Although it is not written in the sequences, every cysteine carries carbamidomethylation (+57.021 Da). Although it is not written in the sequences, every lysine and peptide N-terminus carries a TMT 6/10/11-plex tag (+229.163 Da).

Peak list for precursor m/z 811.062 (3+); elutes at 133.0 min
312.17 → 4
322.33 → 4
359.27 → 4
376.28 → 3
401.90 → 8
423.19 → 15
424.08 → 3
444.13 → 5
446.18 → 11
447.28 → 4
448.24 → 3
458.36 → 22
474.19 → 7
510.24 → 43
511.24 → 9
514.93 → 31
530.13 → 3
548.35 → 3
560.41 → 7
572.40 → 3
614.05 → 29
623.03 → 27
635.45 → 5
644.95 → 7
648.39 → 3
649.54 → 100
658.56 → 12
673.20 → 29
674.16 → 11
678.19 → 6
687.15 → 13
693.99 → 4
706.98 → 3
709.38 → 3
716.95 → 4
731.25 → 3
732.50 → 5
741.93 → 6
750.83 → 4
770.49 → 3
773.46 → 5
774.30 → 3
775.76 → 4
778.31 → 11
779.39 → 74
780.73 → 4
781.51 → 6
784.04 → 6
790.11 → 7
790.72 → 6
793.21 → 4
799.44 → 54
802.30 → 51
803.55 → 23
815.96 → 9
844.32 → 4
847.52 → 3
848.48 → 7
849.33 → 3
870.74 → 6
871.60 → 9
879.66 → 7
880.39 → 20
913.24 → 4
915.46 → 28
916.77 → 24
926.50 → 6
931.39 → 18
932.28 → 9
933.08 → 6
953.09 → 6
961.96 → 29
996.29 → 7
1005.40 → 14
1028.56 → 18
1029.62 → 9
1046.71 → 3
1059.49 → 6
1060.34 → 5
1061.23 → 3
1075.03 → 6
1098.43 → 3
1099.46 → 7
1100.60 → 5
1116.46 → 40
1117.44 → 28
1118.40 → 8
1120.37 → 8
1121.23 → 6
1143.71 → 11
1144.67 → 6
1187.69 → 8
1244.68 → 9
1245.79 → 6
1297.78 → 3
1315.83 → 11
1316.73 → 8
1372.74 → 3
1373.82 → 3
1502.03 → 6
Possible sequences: {"ACVLEILDTAGQEEYSTM(ox)R": "confident"}
Monoisotopic mass: 2430.1610 Da | Matched intensity: 57% | Bonds covered: 12 of 18 | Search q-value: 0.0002 | Protein: Ras-related protein Rap-1 (PAPYR_7758, A0ABQ8UHZ1) | Organism: Paratrimastix pyriformis | Precursor neutral mass: 2430.164 Da | Residues the ladder does not order: A1-V3, L4-I6, T17-R19
Peak identities: 649.54 = b10-H2O^2, 802.30 = y6, 510.24 = y4, 1116.46 = y9, 514.93 = b7^2, 614.05 = b9-H2O^2, 673.20 = y5, 961.96 = b15^2, 1117.44 = y9 iso1, 915.46 = b6, 623.03 = b9^2, 458.36 = b6^2, 880.39 = y15^2 or b14^2, 931.39 = y7, 1028.56 = b7, 423.19 = y3, 1005.40 = b16^2, 687.15 = b11^2, 658.56 = b10^2, 674.16 = y5 iso1, 1143.71 = b8, 932.28 = y7 iso1, 1029.62 = b7 iso1, 1244.68 = b9, 511.24 = y4 iso1, 401.90 = y6^2 or b5^2, 560.41 = b3, 1144.67 = b8 iso1, 1245.79 = b9 iso1, 1059.49 = y8, 424.08 = y3 iso1, 1098.43 = y9-H2O, 1372.74 = b11, 1373.82 = b11 iso1

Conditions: The sample was taken from Paratrimastix pyriformis. Sample conditions: material: cells; tmt channels: differential centrifugation subcellular fractions (LOPIT). Proteins were subjected to digestion with trypsin. Instrument: Orbitrap Fusion (fragmentation by CID). Low-resolution MS/MS; allow 0.5 m/z on fragment masses.